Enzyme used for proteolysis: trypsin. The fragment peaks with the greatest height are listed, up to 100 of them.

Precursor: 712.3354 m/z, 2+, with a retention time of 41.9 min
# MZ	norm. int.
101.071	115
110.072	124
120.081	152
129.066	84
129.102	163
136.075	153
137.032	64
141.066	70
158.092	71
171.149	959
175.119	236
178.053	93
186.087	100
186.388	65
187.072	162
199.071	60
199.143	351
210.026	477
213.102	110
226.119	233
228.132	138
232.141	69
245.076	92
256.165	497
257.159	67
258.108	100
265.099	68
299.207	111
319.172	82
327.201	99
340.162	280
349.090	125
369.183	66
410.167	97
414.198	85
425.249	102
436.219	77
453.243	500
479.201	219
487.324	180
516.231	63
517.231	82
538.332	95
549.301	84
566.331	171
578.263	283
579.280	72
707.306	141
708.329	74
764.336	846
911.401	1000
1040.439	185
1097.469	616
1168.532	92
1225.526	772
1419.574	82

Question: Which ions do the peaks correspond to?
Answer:
internal-GA-CO 101.071
immonium F 120.081
internal-GA 129.066
y1-NH3 158.092
a2 171.149
y1 175.119
internal-GAG 186.087
internal-GE 187.072
b2 199.143
internal-VGA 228.132
y2 232.141
b3 256.165
internal-AGE 258.108
a4 299.207
y3 319.172
b4 327.201
y4 479.201
y5 578.263
y6 707.306
y7 764.336
y8 911.401
y9 1040.439
y10 1097.469
y12 1225.526

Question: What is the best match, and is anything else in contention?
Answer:
#1 VVGAGEFGEVC[+57.0215]SGR 99%

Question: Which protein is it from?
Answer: Ephrin type-A receptor 3 (Epha3, P29319, Mus musculus), residues 626 to 639; the same sequence is also encoded elsewhere (other genes: 1).

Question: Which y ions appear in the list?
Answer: y1, y2, y3, y4, y5, y6, y7, y8, y9, y10 and y12.

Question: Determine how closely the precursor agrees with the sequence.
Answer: Calculated m/z 712.3354 implies an error of +0.1 ppm.